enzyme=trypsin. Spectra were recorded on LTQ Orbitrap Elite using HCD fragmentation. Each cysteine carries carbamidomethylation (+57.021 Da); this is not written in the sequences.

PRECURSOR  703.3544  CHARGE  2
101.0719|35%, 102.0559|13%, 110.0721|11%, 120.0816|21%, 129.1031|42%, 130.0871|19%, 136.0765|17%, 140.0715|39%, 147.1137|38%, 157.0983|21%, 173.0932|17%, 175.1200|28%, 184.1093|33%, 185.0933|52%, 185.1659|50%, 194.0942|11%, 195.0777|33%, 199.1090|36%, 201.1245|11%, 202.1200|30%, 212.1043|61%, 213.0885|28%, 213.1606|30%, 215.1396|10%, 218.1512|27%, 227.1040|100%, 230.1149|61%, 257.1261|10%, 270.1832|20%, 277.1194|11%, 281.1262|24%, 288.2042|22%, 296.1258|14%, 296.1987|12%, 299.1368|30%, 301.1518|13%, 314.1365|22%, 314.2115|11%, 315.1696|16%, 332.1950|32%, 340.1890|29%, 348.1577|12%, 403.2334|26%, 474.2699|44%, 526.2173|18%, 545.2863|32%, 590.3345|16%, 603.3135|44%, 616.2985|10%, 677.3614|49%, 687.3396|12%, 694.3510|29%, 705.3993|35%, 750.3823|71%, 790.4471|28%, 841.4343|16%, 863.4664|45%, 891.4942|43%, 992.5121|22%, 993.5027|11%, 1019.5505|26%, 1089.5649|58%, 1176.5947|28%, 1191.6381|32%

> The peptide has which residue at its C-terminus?
That is lysine (K).

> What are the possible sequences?
QTSPELFEAANAK
Conf.: almost certain
Next best: nothing close

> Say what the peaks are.
y1	147.11
y2	218.15
y3	332.20
y4	403.23
y5	474.27
y6	603.31
y7	750.38
y8	863.47
y9	992.51
y10	1089.56
y10^2	545.29
y11	1176.59
b2	230.11
y1-H2O	129.10
y1-NH3	130.09
y2-NH3	201.12
y3-NH3	315.17
b2-H2O	212.10
b2-NH3	213.09
b3-H2O	299.14
b5-NH3	526.22
a1	101.07
a2	202.12
precursor-H2O^2	694.35
SP-CO internal	157.10
SP internal	185.09
PE-CO internal	199.11
PE internal	227.10
AAN internal	257.13
FE internal	277.12
SPE-H2O internal	296.13
SPE internal	314.14
PEL internal	340.19
FEA internal	348.16
PELFE internal	616.30
PELFEA internal	687.34
Imm-E	102.06
Imm-F	120.08
Further peaks fit a co-eluting peptide: IVTAQTISGTGSLR/2 at m/z 702.40, with y1 175.12, b2 213.16, y2 288.20, b3 314.21, y7 677.36, y8 790.45, y9 891.49, y10 1019.55, y12 1191.64